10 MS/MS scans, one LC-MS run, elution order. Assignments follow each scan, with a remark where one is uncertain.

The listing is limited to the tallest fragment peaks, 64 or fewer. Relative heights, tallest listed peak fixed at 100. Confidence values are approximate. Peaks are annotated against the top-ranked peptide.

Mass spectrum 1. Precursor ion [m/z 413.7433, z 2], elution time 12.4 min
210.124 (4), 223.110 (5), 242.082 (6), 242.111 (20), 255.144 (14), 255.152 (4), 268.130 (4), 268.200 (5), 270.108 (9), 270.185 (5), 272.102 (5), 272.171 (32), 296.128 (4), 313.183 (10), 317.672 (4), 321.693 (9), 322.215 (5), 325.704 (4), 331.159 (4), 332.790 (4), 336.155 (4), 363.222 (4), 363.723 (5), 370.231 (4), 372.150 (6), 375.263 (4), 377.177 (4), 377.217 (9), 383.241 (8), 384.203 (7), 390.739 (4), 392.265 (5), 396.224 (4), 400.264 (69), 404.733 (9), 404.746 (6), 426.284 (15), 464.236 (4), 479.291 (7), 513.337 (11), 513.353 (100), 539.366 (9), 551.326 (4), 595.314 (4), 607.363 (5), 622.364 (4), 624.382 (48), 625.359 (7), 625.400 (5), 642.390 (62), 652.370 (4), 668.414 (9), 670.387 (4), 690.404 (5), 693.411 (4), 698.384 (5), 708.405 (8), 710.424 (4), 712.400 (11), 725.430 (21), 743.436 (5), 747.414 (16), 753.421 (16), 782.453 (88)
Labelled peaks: none made
Candidates, best first: unidentified

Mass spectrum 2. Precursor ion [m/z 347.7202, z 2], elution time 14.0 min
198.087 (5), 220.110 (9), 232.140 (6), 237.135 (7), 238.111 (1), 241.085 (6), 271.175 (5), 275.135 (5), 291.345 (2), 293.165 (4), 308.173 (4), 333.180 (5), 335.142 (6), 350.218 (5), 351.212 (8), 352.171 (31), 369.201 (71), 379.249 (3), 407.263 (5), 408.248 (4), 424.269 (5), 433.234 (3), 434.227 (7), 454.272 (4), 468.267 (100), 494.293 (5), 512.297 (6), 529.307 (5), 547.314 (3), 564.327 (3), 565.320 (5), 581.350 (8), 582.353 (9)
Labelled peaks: none made
Candidates, best first: no reliable match

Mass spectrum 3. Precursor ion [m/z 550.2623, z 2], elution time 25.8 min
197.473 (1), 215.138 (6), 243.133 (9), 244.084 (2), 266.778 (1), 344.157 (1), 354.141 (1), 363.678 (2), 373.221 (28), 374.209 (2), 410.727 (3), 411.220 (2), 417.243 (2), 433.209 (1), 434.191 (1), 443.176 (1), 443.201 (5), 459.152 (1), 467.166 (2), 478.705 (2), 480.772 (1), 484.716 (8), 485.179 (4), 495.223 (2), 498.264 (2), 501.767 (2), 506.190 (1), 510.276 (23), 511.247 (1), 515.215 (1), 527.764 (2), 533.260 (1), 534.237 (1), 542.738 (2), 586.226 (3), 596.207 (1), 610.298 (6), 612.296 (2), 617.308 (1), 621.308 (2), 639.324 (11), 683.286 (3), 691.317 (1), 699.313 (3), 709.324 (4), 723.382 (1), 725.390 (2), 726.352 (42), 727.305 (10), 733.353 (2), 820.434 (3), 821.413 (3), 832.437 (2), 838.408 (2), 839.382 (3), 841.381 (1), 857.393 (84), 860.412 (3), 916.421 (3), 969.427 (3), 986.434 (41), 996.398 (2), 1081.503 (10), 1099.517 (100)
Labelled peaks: none made
Candidates, best first: not identified

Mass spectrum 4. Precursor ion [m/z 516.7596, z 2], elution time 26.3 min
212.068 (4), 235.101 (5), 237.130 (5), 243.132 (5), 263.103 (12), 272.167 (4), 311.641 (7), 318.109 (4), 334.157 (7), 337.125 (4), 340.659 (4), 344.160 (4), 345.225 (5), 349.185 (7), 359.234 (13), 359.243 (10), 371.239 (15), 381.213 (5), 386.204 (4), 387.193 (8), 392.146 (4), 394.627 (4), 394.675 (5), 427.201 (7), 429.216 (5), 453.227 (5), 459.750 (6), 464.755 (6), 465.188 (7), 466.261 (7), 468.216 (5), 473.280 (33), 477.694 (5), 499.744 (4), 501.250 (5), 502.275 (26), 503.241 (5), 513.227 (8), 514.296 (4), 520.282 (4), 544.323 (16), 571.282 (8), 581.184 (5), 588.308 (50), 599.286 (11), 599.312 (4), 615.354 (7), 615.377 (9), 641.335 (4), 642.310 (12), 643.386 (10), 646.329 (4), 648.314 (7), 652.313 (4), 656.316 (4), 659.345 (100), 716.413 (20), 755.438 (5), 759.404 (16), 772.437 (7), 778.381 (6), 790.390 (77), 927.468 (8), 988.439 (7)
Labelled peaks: y(3) 359.243, y(4) 473.280, y(5) 588.308, y(6) 659.345, y(7) 790.390, b(2) 243.132, y(5)-NH3 571.282, y(6)-H2O 641.335, y(6)-NH3 642.310, b(4)-H2O 427.201, int MAD 318.109
Candidates, best first:
1. EIMADNLAR [good]

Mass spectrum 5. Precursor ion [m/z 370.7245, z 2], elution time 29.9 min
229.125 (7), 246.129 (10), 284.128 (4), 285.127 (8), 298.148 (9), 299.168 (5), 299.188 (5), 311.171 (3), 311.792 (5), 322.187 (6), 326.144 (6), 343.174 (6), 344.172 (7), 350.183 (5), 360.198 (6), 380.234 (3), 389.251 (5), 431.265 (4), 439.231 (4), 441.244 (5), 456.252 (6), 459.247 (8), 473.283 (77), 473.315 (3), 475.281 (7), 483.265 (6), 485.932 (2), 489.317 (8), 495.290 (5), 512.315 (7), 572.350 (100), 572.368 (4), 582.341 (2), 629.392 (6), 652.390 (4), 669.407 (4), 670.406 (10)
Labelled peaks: none made
Candidates, best first: none found

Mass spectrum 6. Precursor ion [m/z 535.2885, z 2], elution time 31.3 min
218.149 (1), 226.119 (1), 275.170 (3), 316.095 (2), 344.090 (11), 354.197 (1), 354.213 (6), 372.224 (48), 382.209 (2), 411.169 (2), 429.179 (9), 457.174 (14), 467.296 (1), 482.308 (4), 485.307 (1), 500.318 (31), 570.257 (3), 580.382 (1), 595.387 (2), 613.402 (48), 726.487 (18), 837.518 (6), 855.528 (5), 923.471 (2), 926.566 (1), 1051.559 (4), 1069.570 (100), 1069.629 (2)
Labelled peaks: none made
Candidates, best first: none found

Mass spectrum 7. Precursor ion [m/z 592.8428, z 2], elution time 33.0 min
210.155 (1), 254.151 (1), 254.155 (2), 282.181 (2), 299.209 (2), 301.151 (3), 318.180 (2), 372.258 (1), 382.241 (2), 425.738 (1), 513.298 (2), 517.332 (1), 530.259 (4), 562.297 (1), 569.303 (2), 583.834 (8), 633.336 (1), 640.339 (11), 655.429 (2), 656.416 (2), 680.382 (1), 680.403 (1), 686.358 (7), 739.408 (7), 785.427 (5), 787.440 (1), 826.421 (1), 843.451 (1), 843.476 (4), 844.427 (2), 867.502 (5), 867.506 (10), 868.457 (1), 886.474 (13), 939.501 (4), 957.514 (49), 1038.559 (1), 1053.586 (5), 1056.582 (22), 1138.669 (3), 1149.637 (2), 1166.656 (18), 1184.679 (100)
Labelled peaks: none made
Candidates, best first: no reliable match

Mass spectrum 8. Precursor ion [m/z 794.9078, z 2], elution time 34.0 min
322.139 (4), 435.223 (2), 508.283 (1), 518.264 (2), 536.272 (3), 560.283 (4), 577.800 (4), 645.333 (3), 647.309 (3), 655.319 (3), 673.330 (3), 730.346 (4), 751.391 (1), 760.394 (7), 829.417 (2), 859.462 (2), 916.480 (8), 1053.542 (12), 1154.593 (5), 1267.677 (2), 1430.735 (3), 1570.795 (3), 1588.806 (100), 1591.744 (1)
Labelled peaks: none made
Candidates, best first: no confident match

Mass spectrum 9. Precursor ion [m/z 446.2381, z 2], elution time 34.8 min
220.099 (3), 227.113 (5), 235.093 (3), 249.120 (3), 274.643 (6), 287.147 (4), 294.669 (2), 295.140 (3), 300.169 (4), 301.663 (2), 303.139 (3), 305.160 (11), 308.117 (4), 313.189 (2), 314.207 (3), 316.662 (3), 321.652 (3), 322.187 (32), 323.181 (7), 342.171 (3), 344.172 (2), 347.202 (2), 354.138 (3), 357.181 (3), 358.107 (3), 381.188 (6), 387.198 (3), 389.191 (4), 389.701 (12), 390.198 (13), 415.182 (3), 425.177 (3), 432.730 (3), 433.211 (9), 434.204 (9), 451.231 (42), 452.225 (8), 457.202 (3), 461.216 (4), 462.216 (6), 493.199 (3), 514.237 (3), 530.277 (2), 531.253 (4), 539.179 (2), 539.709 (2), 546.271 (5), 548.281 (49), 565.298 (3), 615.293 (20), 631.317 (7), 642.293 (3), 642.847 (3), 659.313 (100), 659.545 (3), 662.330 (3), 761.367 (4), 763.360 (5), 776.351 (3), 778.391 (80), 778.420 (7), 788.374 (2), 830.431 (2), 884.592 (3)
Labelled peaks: none made
Candidates, best first: no peptide assigned

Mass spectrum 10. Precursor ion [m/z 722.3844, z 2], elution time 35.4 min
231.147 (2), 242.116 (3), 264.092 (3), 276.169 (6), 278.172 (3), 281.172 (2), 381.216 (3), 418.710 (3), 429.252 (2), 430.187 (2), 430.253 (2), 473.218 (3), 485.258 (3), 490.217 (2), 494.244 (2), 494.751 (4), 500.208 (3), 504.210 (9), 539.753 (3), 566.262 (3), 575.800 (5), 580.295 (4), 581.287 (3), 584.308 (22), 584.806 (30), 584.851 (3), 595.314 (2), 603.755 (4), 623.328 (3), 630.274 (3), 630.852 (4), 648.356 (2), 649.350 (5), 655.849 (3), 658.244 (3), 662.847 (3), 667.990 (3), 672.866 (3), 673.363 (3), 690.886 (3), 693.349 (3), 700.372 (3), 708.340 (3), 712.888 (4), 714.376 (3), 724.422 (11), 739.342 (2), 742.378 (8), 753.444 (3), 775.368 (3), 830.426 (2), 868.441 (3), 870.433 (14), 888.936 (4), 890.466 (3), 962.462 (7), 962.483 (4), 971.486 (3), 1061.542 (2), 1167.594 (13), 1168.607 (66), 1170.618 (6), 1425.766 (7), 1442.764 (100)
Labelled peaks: none made
Candidates, best first: no peptide assigned

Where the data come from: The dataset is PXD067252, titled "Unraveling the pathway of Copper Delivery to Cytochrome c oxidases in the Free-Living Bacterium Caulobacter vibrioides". The sample was sourced from Caulobacter vibrioides NA1000. Conditions of this sample: strain: NA1000; material: whole cells. For digestion, trypsin was used. Acquired on timsTOF Pro.